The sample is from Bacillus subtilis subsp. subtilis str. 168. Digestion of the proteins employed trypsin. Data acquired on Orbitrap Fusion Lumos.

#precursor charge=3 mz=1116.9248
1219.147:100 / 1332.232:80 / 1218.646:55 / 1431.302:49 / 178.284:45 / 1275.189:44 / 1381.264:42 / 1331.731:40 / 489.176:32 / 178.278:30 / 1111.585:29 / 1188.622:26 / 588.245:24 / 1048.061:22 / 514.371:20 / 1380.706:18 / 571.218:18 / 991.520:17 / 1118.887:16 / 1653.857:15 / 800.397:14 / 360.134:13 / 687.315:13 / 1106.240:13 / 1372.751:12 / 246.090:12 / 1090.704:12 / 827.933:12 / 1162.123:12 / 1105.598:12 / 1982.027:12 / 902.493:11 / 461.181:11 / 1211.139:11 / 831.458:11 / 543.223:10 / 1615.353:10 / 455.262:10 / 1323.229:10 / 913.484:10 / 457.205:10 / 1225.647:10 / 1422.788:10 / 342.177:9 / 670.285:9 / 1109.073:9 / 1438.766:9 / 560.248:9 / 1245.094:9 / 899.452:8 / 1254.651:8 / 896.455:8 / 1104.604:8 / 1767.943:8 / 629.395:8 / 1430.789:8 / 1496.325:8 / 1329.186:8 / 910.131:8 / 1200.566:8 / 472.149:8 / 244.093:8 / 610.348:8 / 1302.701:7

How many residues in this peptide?
Length: 30 residues.

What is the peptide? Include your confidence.
MNNEVVLINNIISQINTHLSQAASDDIILR, firm, 99%

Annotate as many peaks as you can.
1219.147 [y_22++ isotope], 1332.232 [y_24++ isotope], 1218.646 [y_22++], 1275.189 [y_23++], 1381.264 [y_25++], 1331.731 [y_24++], 489.176 [b_4], 1188.622 [y_11], 588.245 [b_5], 1048.061 [y_19++], 514.371 [y_4], 571.218 [b_5-NH3], 991.520 [y_18++], 1653.857 [y_15], 800.397 [b_7], 360.134 [b_3], 687.315 [b_6], 1372.751 [y_25-NH3++], 246.090 [b_2], 1982.027 [y_18], 902.493 [y_8], 461.181 [a_4], 831.458 [y_7], 455.262 [int LINN], 913.484 [b_8], 457.205 [int NNEV], 342.177 [int INN], 670.285 [b_6-NH3], 1438.766 [y_13], 560.248 [a_5], 1254.651 [b_11], 896.455 [b_8-NH3], 1104.604 [y_20++], 629.395 [y_5], 1430.789 [y_26++], 472.149 [b_4-NH3], 244.093 [int NE]

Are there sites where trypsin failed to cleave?
It has none.

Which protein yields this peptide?
Transcriptional regulator CtsR (ctsR, P37568), residues 76 to 105.

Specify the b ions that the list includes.
b2, b3, b4, b5, b6, b7, b8 and b11.